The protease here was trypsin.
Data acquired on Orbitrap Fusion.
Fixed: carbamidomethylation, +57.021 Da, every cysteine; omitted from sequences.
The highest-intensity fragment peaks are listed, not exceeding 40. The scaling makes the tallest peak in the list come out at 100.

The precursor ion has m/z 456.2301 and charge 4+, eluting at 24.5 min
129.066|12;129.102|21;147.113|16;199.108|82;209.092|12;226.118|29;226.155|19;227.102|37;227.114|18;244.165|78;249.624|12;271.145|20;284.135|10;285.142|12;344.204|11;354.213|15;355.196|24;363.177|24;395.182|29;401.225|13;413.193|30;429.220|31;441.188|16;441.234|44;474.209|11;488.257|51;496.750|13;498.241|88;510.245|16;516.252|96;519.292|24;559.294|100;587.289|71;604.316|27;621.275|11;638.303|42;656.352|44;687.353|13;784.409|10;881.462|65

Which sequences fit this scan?
SRGAGSAQPEPQHFQPK
Confidence: 99%
Alternatives: n/a

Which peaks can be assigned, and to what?
129.07: int(GA)
129.10: y1-H2O+
147.11: y1+
199.11: int(PE-CO)
209.09: int(PE-H2O)
226.12: int(QP)
226.16: y2-H2O+
227.10: int(PE)
227.11: b2-NH3+
244.17: y2+
249.62: b6-H2O++
284.14: b3-NH3+
285.14: b7-H2O++
354.21: y3-H2O+
355.20: y3-NH3+
363.18: int(PQH)
401.23: a5+
413.19: int(QHF)
429.22: b5+
441.23: y7++
488.26: a6+
496.75: y8-H2O++
498.24: b6-H2O+
510.25: int(PQHF)
516.25: b6+
519.29: y4+
559.29: a7+
587.29: b7+
638.30: int(PQHFQ)
656.35: y5+
784.41: y6+
881.46: y7+

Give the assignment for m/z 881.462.
m/z 881.462 represents y7+, namely the last 7 residues (PQHFQPK), charge 1+.

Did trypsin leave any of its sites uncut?
Missed after R2; count 1.